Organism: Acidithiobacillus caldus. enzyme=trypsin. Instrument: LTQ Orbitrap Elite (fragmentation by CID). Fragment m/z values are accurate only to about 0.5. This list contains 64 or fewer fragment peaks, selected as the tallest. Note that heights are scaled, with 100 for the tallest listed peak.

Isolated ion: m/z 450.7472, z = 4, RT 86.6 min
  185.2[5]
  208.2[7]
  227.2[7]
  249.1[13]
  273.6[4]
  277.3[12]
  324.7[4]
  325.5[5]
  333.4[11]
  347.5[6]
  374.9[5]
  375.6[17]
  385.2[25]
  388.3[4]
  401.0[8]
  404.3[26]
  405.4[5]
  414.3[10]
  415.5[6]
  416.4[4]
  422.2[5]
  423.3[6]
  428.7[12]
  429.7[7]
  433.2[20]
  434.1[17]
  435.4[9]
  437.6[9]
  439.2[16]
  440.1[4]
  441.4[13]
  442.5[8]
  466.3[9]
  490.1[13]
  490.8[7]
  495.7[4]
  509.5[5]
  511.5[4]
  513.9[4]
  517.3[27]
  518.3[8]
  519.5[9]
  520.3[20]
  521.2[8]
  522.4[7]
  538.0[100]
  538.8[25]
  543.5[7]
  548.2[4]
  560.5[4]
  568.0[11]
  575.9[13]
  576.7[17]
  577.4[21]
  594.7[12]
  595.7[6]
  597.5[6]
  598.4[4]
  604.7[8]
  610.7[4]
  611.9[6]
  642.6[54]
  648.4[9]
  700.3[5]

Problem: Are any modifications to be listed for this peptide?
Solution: No, none to report.

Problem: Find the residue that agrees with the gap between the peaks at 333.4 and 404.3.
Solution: The gap equals 70.9 and corresponds to alanine (A), which has a residue mass of 71.0.

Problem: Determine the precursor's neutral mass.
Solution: From (m/z − 1.00728) × 4 we get 1798.960 Da.

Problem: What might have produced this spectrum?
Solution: KGRNPATGQEIMIAASR
Chance of being right: 99%

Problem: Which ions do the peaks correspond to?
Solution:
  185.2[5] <?>
  208.2[7] <?>
  227.2[7] <?>
  249.1[13] <?>
  273.6[4] <?>
  277.3[12] <b(5)++>
  324.7[4] <?>
  325.5[5] <?>
  333.4[11] <y(3)+>
  347.5[6] <?>
  374.9[5] <?>
  375.6[17] <?>
  385.2[25] <?>
  388.3[4] <?>
  401.0[8] <?>
  404.3[26] <y(4)+>
  405.4[5] <y(4)+ isotope>
  414.3[10] <?>
  415.5[6] <?>
  416.4[4] <?>
  422.2[5] <?>
  423.3[6] <?>
  428.7[12] <?>
  429.7[7] <?>
  433.2[20] <?>
  434.1[17] <?>
  435.4[9] <?>
  437.6[9] <?>
  439.2[16] <b(4)-NH3+>
  440.1[4] <b(4)-NH3+ isotope>
  441.4[13] <?>
  442.5[8] <?>
  466.3[9] <?>
  490.1[13] <?>
  490.8[7] <?>
  495.7[4] <?>
  509.5[5] <?>
  511.5[4] <?>
  513.9[4] <?>
  517.3[27] <y(5)+>
  518.3[8] <y(5)+ isotope>
  519.5[9] <?>
  520.3[20] <b(10)++>
  521.2[8] <?>
  522.4[7] <?>
  538.0[100] <y(10)++>
  538.8[25] <?>
  543.5[7] <?>
  548.2[4] <?>
  560.5[4] <?>
  568.0[11] <b(11)-H2O++>
  575.9[13] <?>
  576.7[17] <b(11)++>
  577.4[21] <?>
  594.7[12] <?>
  595.7[6] <?>
  597.5[6] <?>
  598.4[4] <?>
  604.7[8] <?>
  610.7[4] <?>
  611.9[6] <?>
  642.6[54] <b(12)++>
  648.4[9] <y(6)+>
  700.3[5] <?>

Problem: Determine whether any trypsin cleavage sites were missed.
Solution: After K1 and R3; 2 in total.

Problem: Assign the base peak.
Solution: What appears at m/z 538.0 is y(10)++, namely the last 10 residues (GQEIMIAASR), charge 2+.

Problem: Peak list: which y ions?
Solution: y3, y4, y5, y6 and y10.